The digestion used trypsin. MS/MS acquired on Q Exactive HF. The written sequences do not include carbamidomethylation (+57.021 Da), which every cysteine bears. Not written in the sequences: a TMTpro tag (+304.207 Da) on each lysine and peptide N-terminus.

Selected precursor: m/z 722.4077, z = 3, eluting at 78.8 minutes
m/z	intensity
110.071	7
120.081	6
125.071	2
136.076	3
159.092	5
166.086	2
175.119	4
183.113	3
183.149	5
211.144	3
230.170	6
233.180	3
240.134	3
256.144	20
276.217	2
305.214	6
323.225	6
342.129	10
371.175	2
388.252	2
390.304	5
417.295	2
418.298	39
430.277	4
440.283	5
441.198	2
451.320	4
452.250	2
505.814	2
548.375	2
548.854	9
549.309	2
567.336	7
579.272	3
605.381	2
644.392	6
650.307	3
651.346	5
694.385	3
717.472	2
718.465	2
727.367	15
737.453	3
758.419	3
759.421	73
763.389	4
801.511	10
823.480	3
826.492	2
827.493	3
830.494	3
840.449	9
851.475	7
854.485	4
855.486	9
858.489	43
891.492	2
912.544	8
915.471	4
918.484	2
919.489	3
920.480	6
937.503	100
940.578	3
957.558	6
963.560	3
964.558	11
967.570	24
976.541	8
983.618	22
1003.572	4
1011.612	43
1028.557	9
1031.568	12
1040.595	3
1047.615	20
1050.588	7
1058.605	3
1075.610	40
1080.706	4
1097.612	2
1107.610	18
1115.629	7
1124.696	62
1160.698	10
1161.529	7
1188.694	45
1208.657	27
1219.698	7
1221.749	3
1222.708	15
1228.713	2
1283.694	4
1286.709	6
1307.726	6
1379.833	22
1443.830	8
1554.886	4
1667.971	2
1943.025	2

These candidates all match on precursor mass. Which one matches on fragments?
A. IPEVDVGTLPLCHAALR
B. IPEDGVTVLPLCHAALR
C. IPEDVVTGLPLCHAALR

Final answer: C, IPEDVVTGLPLCHAALR. b and y ions that find a matching peak: 15 for A, 12 for B and 18 for C.

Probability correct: 99%
Fragment assignments: 175.119 -> y1, 430.277 -> y4, 567.336 -> y5, 727.367 -> y6, 840.449 -> y7, 937.503 -> y8, 1050.588 -> y9, 1107.610 -> y10, 1208.657 -> y11, 1307.726 -> y12, 418.298 -> b1, 644.392 -> b3, 759.421 -> b4, 858.489 -> b5, 957.558 -> b6, 1058.605 -> b7, 1115.629 -> b8, 1228.713 -> b9, 920.480 -> y8-NH3, 1040.595 -> b7-H2O, 1097.612 -> b8-H2O, 390.304 -> a1, 830.494 -> a5, 342.129 -> internal-PED, 371.175 -> internal-PLC, 441.198 -> internal-PEDV, 579.272 -> internal-PLCHA, 650.307 -> internal-PLCHAA, 110.071 -> immonium H, 305.214 -> whole tag